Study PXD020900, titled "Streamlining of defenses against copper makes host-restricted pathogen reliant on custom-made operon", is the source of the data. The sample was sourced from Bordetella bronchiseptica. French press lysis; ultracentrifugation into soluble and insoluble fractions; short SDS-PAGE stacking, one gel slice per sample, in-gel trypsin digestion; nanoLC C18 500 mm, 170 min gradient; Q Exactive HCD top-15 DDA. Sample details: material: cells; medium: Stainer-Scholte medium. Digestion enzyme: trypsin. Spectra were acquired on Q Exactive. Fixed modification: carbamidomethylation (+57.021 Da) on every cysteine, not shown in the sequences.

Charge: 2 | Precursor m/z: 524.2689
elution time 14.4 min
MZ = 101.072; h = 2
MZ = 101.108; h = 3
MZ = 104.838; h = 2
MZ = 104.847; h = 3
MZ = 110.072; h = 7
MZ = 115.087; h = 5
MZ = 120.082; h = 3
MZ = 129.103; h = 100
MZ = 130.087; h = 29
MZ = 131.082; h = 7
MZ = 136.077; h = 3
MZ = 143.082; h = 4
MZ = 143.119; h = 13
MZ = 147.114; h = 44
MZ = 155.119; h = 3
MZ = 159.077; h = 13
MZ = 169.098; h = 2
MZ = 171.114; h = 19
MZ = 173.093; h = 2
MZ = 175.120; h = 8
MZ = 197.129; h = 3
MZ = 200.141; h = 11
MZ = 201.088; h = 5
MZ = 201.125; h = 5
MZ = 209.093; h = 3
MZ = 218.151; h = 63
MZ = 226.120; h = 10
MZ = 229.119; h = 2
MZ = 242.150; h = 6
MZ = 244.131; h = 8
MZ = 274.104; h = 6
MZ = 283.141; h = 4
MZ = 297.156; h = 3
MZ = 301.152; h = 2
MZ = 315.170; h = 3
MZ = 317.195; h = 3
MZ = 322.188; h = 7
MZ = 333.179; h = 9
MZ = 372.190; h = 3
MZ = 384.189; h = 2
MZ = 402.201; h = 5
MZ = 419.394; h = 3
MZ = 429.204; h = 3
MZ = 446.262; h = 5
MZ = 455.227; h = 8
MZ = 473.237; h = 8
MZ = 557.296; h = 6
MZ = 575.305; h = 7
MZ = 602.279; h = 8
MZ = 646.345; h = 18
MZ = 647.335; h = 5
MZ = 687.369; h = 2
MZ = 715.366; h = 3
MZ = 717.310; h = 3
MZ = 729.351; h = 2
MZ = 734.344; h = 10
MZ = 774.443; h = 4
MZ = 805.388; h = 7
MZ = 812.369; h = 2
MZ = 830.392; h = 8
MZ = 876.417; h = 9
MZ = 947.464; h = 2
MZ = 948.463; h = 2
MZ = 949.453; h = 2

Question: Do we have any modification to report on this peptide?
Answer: Negative.

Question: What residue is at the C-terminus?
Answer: Lysine, K.

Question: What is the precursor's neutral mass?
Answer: 1046.523 Da, where the mass equals 2 times (m/z − 1.00728).

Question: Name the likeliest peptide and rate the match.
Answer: TGDKAEIDAK
Conf.: confident
Competing matches: none

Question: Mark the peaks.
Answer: 147.114 y1, 218.151 y2, 333.179 y3, 446.262 y4, 575.305 y5, 646.345 y6, 774.443 y7, 159.077 b2, 274.104 b3, 402.201 b4, 473.237 b5, 602.279 b6, 715.366 b7, 830.392 b8, 129.103 y1-H2O, 130.087 y1-NH3, 200.141 y2-H2O, 201.125 y2-NH3, 315.170 y3-H2O, 557.296 y5-H2O, 384.189 b4-H2O, 455.227 b5-H2O, 131.082 a2, 687.369 a7, 173.093 AE-CO internal, 201.088 AE internal, 229.119 ID internal, 244.131 DK internal, 301.152 GDK internal, 372.190 GDKA internal, 101.108 Imm-K

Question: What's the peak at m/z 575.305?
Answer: Assignment for m/z 575.305: y5, i.e. the last 5 residues (EIDAK), charge 1+.

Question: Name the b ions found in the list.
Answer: b2, b3, b4, b5, b6, b7 and b8.

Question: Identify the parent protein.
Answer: Chaperone protein DnaK (dnaK, Q7WGI4), residues 579 to 588.